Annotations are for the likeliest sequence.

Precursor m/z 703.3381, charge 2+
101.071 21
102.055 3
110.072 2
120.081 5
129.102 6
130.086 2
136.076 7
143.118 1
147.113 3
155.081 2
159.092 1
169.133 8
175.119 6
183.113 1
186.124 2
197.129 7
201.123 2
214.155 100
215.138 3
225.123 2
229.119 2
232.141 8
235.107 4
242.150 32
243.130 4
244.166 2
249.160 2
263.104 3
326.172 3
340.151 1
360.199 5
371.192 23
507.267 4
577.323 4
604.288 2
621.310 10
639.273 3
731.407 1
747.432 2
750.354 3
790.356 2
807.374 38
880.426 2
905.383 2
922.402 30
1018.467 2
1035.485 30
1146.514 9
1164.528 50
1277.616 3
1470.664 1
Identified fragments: 175.119 y1 | 232.141 y2 | 360.199 y3 | 507.267 y4 | 621.310 y5 | 750.354 y6 | 807.374 y7 | 922.402 y8 | 1035.485 y9 | 1164.528 y10 | 1277.616 y11 | 242.150 b2 | 371.192 b3 | 604.288 y5-NH3 | 905.383 y8-NH3 | 1018.467 y9-NH3 | 1146.514 y10-H2O | 101.071 a1 | 214.155 a2 | 201.123 internal LD-CO | 229.119 internal LD | 102.055 E immonium | 120.081 F immonium
Assignment: [+57.0215]-ALELDGENFQGR
Probability: 80%
Close rivals: something else, 20%
Neutral mass: 1404.662 Da

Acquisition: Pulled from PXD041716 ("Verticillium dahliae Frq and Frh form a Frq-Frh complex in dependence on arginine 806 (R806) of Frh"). The specimen is from Verticillium dahliae JR2. Experimental condition: strain: JR2; material: mycelium; medium: simulated xylem medium; time: 2 days; extract: GFP pull-down eluate. The digest was prepared with trypsin. Measured on Q Exactive HF. Processing: isotope clusters collapsed and converted to charge 1; other peaks left as measured.